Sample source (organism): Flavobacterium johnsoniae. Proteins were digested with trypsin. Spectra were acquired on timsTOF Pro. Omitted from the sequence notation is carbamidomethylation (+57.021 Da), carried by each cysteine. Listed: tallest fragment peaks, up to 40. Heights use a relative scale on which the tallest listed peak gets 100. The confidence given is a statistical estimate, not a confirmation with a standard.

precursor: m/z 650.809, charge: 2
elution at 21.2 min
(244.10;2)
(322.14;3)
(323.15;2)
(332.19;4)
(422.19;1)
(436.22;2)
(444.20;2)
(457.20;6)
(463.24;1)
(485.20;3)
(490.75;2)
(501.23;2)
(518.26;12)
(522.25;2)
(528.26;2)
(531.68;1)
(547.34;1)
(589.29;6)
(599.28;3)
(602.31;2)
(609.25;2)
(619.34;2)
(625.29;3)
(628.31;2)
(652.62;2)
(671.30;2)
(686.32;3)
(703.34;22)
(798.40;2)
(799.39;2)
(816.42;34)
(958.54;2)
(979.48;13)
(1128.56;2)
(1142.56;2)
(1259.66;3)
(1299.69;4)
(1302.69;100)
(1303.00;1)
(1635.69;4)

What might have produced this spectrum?
ASYYLNAGEGQK, 99%

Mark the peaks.
y3 at 332.19; y5 at 518.26; y6 at 589.29; y7 at 703.34; y8 at 816.42; y9 at 979.48; y10 at 1142.56; b3 at 322.14; b4 at 485.20; y5-NH3 at 501.23; y7-NH3 at 686.32; y8-H2O at 798.40; y8-NH3 at 799.39

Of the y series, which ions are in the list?
y3, y5, y6, y7, y8, y9 and y10.

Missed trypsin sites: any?
No missed sites.

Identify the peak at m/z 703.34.
Assignment for m/z 703.34: y7, i.e. the last 7 residues (NAGEGQK), charge 1+.